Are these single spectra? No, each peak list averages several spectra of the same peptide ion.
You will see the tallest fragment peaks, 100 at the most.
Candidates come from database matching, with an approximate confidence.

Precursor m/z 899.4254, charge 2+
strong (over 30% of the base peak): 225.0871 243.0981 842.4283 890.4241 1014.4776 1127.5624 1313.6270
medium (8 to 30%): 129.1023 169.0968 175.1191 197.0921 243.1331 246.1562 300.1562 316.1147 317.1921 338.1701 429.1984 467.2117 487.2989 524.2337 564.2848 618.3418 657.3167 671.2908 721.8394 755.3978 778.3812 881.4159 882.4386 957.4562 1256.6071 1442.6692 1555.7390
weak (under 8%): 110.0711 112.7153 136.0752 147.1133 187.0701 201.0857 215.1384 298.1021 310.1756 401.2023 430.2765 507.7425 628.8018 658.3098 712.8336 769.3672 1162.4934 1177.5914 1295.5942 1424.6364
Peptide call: (+42.01)-AEIEGEIGDSHMGLAAR (near certain)
Elemental formula: C74H120N22O28S | Theoretical neutral mass: 1796.8363 Da | Intensity explained: 86% | Protein: Protein RecA (recA, P0A7G6) | Protein's organism: Escherichia coli | Residues whose order the peaks leave open: A1-E2
Annotated peaks: 175.1191 y1, 246.1562 y2, 317.1921 y3, 430.2765 y4, 487.2989 y5, 618.3418 y6, 755.3978 y7, 842.4283 y8, 957.4562 y9, 1014.4776 y10, 507.7425 y10++, 1127.5624 y11, 564.2848 y11++, 1256.6071 y12, 628.8018 y12++, 1313.6270 y13, 657.3167 y13++, 1442.6692 y14, 721.8394 y14++, 778.3812 y15++, 243.0981 b2, 671.2908 b6, 712.8336 y14-H2O++, 225.0871 b2-H2O, 338.1701 b3-H2O, 467.2117 b4-H2O, 524.2337 b5-H2O, 1162.4934 b11-H2O, 890.4241 p-H2O++, 187.0701 int(EG), 215.1384 int(EI-CO), 243.1331 int(EI), 298.1021 int(EGE-H2O), 300.1562 int(IEG), 316.1147 int(EGE), 429.1984 int(EIEG), 110.0711 imm H

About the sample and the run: The specimen is from Escherichia coli. The experiment used HCD for fragmentation.